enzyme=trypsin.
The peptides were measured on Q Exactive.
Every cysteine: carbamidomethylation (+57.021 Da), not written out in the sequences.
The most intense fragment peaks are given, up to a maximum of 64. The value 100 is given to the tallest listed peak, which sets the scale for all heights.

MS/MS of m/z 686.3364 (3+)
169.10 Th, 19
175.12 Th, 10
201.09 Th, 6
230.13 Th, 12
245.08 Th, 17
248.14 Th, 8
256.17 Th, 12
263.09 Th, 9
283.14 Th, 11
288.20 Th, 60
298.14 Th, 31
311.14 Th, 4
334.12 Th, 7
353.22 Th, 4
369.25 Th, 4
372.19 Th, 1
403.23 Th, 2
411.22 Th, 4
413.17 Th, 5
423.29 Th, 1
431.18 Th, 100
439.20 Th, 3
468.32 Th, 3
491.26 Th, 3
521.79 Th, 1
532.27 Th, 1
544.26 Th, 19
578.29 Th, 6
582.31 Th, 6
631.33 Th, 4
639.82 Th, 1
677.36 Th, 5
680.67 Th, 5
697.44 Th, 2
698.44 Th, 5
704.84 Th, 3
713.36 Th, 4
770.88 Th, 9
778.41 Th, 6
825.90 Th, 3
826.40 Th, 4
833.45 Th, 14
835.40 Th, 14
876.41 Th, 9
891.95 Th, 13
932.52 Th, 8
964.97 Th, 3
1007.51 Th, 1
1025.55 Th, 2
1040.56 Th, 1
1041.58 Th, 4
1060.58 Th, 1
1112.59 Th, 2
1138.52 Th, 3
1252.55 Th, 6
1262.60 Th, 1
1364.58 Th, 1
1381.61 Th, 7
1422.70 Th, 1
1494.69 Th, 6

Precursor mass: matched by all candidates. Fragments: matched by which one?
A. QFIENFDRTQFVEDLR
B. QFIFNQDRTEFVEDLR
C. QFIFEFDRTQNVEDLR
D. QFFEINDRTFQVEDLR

A
b and y ions that find a matching peak: 10 for A, 6 for B, 5 for C and 8 for D.

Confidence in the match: 0.90
Annotated peaks:
m/z 288.20: y2
m/z 175.12: y1
m/z 876.41: b14-18^2+
m/z 248.14: a2
m/z 582.31: y9^2+
m/z 778.41: y6
m/z 680.67: prec-17^3+
m/z 713.36: y11^2+
m/z 826.40: y13-17^2+
m/z 964.97: y15^2+
m/z 825.90: y13-18^2+
m/z 704.84: b11-18^2+
m/z 403.23: y3
m/z 639.82: y10^2+
m/z 1262.60: b10-17
m/z 532.27: y4
m/z 1007.51: y8
m/z 372.19: b3-17